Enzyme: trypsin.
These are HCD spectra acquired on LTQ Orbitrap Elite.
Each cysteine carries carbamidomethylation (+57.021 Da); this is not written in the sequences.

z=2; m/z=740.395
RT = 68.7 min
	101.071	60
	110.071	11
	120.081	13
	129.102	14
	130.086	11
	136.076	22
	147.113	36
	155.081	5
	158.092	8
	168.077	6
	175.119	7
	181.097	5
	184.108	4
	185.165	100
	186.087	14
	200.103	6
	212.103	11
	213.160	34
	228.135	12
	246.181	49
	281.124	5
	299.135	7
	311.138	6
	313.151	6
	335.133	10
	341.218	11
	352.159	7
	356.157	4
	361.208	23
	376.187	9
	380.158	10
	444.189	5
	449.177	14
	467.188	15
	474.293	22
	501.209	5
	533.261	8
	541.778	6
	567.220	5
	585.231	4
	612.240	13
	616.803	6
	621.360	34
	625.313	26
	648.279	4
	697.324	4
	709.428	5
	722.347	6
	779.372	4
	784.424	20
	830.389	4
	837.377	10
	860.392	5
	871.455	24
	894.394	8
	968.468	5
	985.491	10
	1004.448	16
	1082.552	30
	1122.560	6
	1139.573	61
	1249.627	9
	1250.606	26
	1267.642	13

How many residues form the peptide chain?
Peptide length = 13 residues.

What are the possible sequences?
1. LVQGPNSYFLDVK (prob. 99%)

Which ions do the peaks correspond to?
{"185.165": "a2", "1139.573": "y10", "101.071": "imm(Q)", "246.181": "y2", "147.113": "y1", "213.160": "b2", "621.360": "y5", "1082.552": "y9", "625.313": "y11-H2O²⁺", "1250.606": "y11-NH3", "871.455": "y7", "361.208": "y3", "474.293": "y4", "136.076": "imm(Y)", "784.424": "y6", "129.102": "y1-H2O", "186.087": "QG internal", "120.081": "imm(F)", "1267.642": "y11", "228.135": "VQ internal", "212.103": "PN internal", "341.218": "b3", "130.086": "y1-NH3", "985.491": "y8", "376.187": "FLD internal", "1249.627": "y11-H2O", "158.092": "QG-CO internal", "533.261": "y9-NH3²⁺", "299.135": "PNS internal", "311.138": "YF internal", "541.778": "y9²⁺", "722.347": "PNSYFL internal", "968.468": "y8-NH3", "155.081": "GP internal", "281.124": "PNS-H2O internal", "356.157": "GPNS internal", "184.108": "PN-CO internal"}

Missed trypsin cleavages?
Zero.

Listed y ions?
y1, y2, y3, y4, y5, y6, y7, y8, y9, y10 and y11.

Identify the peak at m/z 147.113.
The ion observed at m/z 147.113 is y1. It represents the last residue (K), charge 1+.

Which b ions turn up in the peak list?
b2 and b3.